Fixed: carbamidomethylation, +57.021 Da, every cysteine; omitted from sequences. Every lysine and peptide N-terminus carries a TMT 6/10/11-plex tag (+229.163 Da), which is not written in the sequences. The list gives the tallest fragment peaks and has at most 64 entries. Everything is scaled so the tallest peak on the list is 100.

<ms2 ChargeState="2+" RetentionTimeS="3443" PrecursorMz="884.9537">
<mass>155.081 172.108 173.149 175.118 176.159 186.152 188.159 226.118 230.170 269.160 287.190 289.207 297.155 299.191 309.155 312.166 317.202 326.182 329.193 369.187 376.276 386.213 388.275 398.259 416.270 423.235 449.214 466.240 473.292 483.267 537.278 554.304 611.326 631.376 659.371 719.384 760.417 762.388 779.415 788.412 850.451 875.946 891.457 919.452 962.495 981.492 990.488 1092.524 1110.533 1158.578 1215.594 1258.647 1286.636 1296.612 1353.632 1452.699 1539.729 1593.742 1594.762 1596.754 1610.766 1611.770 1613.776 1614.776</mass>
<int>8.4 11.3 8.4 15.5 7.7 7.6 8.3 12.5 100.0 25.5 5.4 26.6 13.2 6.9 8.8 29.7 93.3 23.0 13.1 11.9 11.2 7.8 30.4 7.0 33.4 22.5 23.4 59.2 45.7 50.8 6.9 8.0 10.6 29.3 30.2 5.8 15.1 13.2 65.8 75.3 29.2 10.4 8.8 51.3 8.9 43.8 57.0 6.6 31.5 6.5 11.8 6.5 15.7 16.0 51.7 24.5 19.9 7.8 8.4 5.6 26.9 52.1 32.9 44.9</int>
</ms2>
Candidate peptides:
- SVGWEMAPAGAPGPGR - 99%
Modifications: only the fixed ones; Chemical formula: C75[13C]4H122N21[15N]O22S; Monoisotopic mass: 1767.8929 Da; Precursor error: -0.0 ppm; Share of listed intensity explained: 77%; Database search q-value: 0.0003; Specificity: one end was not made by the enzyme; Order not fixed by the main ion series: P8-A9, P14-G15
Peak labels: 155.081 -> PG internal, 175.118 -> y1, 226.118 -> PAG internal, 230.170 -> whole tag, 289.207 -> a1, 297.155 -> APAG internal, 309.155 -> PGPG internal, 312.166 -> y3-NH3, 317.202 -> b1, 329.193 -> y3, 369.187 -> y4-NH3, 386.213 -> y4, 388.275 -> a2, 398.259 -> b2-H2O, 416.270 -> b2, 466.240 -> y5-NH3, 473.292 -> b3, 483.267 -> y5, 537.278 -> y6-NH3, 554.304 -> y6, 611.326 -> y7, 631.376 -> a4, 659.371 -> b4, 760.417 -> a5, 762.388 -> y9-NH3, 779.415 -> y9, 788.412 -> b5, 850.451 -> y10, 875.946 -> precursor-H2O²⁺, 891.457 -> a6, 919.452 -> b6, 962.495 -> a7, 981.492 -> y11, 990.488 -> b7, 1092.524 -> y12-H2O, 1110.533 -> y12, 1158.578 -> b9, 1215.594 -> b10, 1258.647 -> a11, 1286.636 -> b11, 1296.612 -> y13, 1353.632 -> y14, 1452.699 -> y15

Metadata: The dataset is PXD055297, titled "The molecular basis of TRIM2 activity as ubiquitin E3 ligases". Species in the dataset: Homo sapiens and Mus musculus. Recorded for this sample: method: TMT isobaric labelling, high pH reversed-phase fractionation, nanoLC-MS/MS DDA; fraction: fraction 11. enzyme=trypsin. Fragment ions were generated by HCD.